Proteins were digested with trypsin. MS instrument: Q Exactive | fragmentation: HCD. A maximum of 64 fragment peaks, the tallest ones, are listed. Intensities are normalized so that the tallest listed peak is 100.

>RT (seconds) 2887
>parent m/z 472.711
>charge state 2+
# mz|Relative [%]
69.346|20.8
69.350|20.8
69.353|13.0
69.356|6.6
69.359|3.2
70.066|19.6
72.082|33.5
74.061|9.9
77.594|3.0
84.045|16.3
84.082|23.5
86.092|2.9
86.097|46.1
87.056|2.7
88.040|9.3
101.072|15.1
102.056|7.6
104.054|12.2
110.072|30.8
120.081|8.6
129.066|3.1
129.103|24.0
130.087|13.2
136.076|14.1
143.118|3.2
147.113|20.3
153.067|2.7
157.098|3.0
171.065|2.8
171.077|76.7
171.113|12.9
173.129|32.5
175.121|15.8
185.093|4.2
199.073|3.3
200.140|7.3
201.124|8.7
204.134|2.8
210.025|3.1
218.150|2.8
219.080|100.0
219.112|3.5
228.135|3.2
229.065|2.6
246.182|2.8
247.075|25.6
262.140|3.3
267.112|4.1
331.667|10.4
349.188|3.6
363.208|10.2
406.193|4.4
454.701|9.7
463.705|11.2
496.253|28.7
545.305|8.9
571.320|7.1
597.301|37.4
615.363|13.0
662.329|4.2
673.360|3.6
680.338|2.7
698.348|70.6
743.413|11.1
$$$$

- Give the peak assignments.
  y3 +RSS at 349.188 | y4 +F at 496.253 | y5 +T at 597.301 | y6 +T at 698.348 | b2 +DM at 247.075 | y6-18 at 680.338 | y7-18^2 at 406.193 | b2-18 at 229.065 | a1 at 88.040 | a2 at 219.080 | parent-18^2 at 463.705 | immonium T at 74.061 | immonium M at 104.054 | immonium F at 120.081

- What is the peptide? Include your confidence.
  * DMTTFRSS, very strong, 98%

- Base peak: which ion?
  Identity of m/z 219.080: a2 - the first 2 residues (DM), charge 1+, minus CO.

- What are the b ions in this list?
  b2.

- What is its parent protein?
  [Pyruvate dehydrogenase (acetyl-transferring)] kinase isozyme 1, mitochondrial (Pdk1, Q8BFP9), residues 427 to 434.

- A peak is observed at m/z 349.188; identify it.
  The signal at m/z 349.188 corresponds to y3, namely the last 3 residues (RSS), charge 1+.